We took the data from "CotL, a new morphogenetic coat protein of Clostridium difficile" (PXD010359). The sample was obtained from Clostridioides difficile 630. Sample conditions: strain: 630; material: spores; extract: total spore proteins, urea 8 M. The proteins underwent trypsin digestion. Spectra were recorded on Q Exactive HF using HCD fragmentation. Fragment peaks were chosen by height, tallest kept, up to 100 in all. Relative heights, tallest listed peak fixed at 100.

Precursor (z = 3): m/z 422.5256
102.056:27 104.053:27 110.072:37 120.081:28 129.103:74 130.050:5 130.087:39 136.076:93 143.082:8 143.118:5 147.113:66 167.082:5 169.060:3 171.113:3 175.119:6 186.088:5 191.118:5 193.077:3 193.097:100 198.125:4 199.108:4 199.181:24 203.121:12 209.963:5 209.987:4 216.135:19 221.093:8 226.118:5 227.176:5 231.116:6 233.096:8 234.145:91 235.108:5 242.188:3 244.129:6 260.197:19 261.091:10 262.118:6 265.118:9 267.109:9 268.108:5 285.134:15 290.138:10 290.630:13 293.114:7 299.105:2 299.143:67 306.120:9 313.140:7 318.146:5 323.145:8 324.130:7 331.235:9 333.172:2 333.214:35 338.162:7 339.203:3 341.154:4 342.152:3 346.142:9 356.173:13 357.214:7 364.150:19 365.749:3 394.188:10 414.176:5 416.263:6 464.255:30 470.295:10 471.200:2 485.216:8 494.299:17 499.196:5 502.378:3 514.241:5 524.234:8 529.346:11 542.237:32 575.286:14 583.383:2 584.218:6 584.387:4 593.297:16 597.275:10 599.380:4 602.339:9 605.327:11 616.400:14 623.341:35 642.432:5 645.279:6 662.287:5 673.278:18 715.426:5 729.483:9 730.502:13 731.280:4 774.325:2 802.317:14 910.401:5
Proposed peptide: AFHEGMEMVSK [0.99]
Calculated mass: 1264.5580 Da
Precursor error: -2.4 ppm
Intensity explained: 46%
Cleavages seen: 9 of 10
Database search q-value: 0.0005
Protein match: Indole pyruvate ferredoxin/flavodoxin oxidoreductase (iorB, Q181W6)
Protein positions: 181-191
Measured neutral mass: 1264.555 Da
Order not shown by the fragments: A1-F2
Fragment assignments:
y(1) 147.113
y(2) 234.145
y(3) 333.214
y(4) 464.255
y(5) 593.297
y(8) 910.401
y(9)^2+ 524.234
b(3) 356.173
b(4) 485.216
b(5) 542.237
b(6) 673.278
b(7) 802.317
y(1)-H2O 129.103
y(1)-NH3 130.087
y(2)-H2O 216.135
y(5)-H2O 575.286
b(3)-H2O 338.162
a(2) 191.118
a(5) 514.241
a(6) 645.279
a(7) 774.325
int(HEG-H2O) 306.120
int(MVS) 318.146
int(HEG) 324.130
int(FHE) 414.176
int(FHEG) 471.200
immonium E 102.056
immonium M 104.053
immonium H 110.072
immonium F 120.081